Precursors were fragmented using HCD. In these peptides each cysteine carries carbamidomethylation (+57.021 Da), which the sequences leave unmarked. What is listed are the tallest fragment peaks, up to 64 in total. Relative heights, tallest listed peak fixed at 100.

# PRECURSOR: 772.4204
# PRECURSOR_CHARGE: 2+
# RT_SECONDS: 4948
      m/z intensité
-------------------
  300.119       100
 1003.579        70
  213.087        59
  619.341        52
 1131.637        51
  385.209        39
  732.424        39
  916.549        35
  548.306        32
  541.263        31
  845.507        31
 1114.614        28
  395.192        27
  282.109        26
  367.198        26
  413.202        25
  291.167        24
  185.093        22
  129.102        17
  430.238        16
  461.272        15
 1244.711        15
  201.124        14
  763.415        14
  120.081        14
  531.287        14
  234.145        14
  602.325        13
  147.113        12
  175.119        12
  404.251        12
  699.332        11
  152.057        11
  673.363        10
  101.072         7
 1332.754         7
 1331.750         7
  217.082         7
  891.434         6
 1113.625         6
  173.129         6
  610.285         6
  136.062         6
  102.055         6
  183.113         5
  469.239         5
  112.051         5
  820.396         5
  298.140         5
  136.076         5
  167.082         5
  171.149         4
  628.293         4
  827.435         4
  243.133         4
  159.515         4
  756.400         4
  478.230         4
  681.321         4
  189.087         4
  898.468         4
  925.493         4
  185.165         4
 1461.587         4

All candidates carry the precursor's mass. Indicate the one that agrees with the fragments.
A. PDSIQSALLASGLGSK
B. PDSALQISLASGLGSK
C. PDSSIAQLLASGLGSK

Candidate A: PDSIQSALLASGLGSK.

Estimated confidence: 99%
Fragment ions: 147.11 = y1, 234.15 = y2, 291.17 = y3, 404.25 = y4, 461.27 = y5, 548.31 = y6, 619.34 = y7, 732.42 = y8, 845.51 = y9, 916.55 = y10, 1003.58 = y11, 1131.64 = y12, 1244.71 = y13, 1331.75 = y14, 213.09 = b2, 300.12 = b3, 413.20 = b4, 541.26 = b5, 628.29 = b6, 699.33 = b7, 925.49 = b9, 129.10 = y1-H2O, 1113.63 = y12-H2O, 1114.61 = y12-NH3, 282.11 = b3-H2O, 395.19 = b4-H2O, 610.29 = b6-H2O, 681.32 = b7-H2O, 185.09 = a2, 385.21 = a4, 763.42 = parent-H2O++, 173.13 = int. SI-CO, 183.11 = int. SI-H2O, 201.12 = int. SI, 101.07 = immonium Q, 1332.75 = y14 isotope